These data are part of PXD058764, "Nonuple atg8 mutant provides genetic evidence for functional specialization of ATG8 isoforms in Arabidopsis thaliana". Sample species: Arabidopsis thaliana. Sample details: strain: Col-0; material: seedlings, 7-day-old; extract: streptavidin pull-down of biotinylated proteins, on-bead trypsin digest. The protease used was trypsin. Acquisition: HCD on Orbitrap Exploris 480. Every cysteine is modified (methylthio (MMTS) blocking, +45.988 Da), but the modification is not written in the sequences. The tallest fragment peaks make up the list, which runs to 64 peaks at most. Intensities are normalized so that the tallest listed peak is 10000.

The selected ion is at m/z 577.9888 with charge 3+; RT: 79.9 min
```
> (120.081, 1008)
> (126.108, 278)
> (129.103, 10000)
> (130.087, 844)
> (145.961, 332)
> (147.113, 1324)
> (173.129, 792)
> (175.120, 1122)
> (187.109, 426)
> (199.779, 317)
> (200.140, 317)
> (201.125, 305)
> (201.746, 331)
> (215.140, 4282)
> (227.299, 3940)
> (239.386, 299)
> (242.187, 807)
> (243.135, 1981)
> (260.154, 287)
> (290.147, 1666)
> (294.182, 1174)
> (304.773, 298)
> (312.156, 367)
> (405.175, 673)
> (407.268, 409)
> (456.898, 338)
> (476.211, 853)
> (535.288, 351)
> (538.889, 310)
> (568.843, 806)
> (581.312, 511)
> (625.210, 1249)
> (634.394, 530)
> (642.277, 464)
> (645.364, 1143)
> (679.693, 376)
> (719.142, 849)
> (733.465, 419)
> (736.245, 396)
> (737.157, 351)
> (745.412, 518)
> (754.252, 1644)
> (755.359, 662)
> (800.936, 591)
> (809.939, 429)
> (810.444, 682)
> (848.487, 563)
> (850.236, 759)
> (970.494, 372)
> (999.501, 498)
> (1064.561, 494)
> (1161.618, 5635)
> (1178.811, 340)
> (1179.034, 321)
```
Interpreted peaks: y1+ 147.113, y2+ 294.182, y3+ 407.268, y5+ 634.394, y6+ 733.465, y7+ 848.487, y9+ 1064.561, y10+ 1161.618, y10++ 581.312, y11++ 645.364, y13++ 745.412, y14++ 809.939, b2+ 243.135, b9+ 999.501, y1-H2O+ 129.103, y1-NH3+ 130.087, y14-H2O++ 800.936, b3-H2O+ 312.156, a2+ 215.140, SL-CO internal 173.129, SL internal 201.125, LK internal 242.187, PSEDVN internal 642.277, immonium F 120.081, y14++ 13C 810.444
Candidate: LESLKPSEDVNILFK
Conf.: very strong
Elemental formula: C79H130N18O25; Calculated mass: 1730.9455 Da; Error: -0.5 ppm; Share of listed intensity explained: 64%; Bonds covered: 11 of 14; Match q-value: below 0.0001; Order not fixed by the main ion series: S3-L4, S7-E8, N11-I12